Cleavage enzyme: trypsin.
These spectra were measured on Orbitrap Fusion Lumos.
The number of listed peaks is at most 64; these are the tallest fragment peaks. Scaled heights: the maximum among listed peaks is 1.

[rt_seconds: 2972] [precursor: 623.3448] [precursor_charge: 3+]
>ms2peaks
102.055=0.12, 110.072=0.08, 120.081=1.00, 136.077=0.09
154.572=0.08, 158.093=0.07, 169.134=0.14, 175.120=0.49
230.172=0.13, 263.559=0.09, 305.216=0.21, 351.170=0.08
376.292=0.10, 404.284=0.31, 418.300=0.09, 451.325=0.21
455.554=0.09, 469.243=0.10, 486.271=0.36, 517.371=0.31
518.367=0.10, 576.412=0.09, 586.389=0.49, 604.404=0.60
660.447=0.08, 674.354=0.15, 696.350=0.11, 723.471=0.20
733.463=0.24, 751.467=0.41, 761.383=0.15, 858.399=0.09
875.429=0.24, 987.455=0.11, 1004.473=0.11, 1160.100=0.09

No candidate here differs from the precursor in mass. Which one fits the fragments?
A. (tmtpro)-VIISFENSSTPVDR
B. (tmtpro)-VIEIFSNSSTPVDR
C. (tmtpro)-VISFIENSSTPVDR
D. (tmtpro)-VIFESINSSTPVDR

(C)
Matching the b and y ions to the spectrum gives 8 for A, 7 for B, 10 for C and 7 for D.

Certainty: 0.99
Fragment matches: immonium E = 102.055; immonium F = 120.081; y1-NH3 = 158.093; y1 = 175.120; intact tag = 305.216; a1 = 376.292; b1 = 404.284; y4-NH3 = 469.243; y4 = 486.271; b2 = 517.371; a3 = 576.412; b3-H2O = 586.389; b3 = 604.404; y6 = 674.354; b4-H2O = 733.463; b4 = 751.467; y7 = 761.383; y8-NH3 = 858.399; y8 = 875.429; y9-NH3 = 987.455; y9 = 1004.473